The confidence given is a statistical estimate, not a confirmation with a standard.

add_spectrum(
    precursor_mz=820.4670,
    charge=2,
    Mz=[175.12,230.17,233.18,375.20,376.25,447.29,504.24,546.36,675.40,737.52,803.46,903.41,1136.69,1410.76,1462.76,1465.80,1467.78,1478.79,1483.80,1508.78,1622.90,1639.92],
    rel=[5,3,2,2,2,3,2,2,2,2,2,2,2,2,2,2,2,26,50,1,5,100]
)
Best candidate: (+304.21)-K(+304.21)AAQEEAER
Probability correct: 0.90
Error: +0.5 ppm; Matched intensity: 52%; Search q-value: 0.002; Organism: Python bivittatus; Neutral mass: 1638.919 Da; Residues the ladder does not order: A2-E5, A7-E8
Peak assignments: 175.12 y(1)+ +R | 375.20 y(3)+ +AE | 504.24 y(4)+ +E | 903.41 y(8)+ | 737.52 b(1)+ +(+304.21)-K(+304.21) | 1136.69 b(5)+ | 1639.92 precursor+

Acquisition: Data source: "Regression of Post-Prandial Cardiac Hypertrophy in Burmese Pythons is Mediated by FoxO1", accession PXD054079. Species: Python bivittatus. Sample conditions: material: heart ventricle tissue; mixed: pooled feeding timepoints (TMT multiplex). Proteolysis was carried out with trypsin. Measured on Q Exactive HF-X. Where isotope peaks gave a fragment's charge, it was converted to its singly charged m/z.